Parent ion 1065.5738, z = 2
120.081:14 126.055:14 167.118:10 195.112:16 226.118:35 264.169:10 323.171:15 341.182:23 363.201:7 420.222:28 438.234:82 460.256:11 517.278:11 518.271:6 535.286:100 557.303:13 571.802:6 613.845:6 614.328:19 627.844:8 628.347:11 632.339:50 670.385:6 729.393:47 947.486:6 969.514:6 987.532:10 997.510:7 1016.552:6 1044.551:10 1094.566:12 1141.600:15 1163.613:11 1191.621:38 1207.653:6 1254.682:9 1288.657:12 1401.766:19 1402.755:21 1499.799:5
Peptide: IPPPPPAPYGPGIFPPPPPQP (0.90)
Modified residues: none | Chemical formula: C107H152N22O24 | Calculated monoisotopic mass: 2129.1350 Da | Precursor error: -0.9 ppm | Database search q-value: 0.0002 | Protein match: Submaxillary gland androgen-regulated protein 3B (SMR3B, P02814) | Measured neutral mass: 2129.133 Da | Order not shown by the fragments: I1-A7, P8-G10, P11-G12, P19-P21
Labelled peaks: 535.286 y5+, 438.234 y4+, 632.339 y6+, 729.393 y7+, 226.118 y2-H2O+, 420.222 y4-H2O+, 341.182 y3+, 1401.766 b14+, 614.328 PPPPPQ internal, 195.112 PP internal, 323.171 y3-H2O+, 1141.600 b12+, 120.081 F immonium, 557.303 PPPPPA internal, 460.256 PPPPA internal, 517.278 PPPPQ internal, 167.118 PP-CO internal, 987.532 b10+, 1254.682 b13+, 363.201 PPPA internal, 670.385 b7+, 969.514 b10-H2O+

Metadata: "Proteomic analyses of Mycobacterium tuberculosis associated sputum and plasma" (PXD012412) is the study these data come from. The study's record names Mycobacterium tuberculosis and Homo sapiens. Sample conditions: extract: FASP tryptic digest. Enzyme used for proteolysis: trypsin. Setup: Q Exactive, HCD.